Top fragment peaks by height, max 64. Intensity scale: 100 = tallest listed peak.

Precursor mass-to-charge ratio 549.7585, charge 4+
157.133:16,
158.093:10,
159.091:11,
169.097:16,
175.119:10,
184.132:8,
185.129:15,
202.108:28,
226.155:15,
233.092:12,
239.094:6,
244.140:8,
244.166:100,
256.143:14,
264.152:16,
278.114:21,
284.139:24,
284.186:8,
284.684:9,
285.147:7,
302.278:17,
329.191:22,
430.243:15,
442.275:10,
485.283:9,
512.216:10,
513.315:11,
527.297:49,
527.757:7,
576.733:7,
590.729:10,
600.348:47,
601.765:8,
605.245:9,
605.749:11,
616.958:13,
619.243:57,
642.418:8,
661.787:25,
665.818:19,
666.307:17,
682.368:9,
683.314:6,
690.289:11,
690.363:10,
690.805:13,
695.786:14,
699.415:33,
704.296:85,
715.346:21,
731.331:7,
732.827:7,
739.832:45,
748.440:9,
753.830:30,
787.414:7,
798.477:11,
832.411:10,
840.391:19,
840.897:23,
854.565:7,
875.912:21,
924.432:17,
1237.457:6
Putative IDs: {"YNAPASYVFEGIGVYPWPK, carrying a calcium ion in place of two protons (+37.947 Da) at an undetermined site": "90%"}
Organism: Ectocarpus siliculosus | Neutral mass: 2195.005 Da
Peaks accounted for:
244.166,y2
527.297,y4
840.897,y14++ isotope
278.114,b2
715.346,y12++
875.912,y15++
665.818,y11++
840.391,y14++
924.432,y16++
264.152,y4++
430.243,y3
226.155,y2-H2O
159.091,imm(W)
690.363,y5

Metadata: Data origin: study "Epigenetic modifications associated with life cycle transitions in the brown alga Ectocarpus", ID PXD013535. Organism(s): Ectocarpus siliculosus. Sample details: strain: Ec32; material: histones from isolated nuclei; extract: acid-extracted histones, SDS-PAGE gel band, protease digest. Proteolysis was carried out with trypsin. Data were collected with HCD fragmentation on Q Exactive HF-X.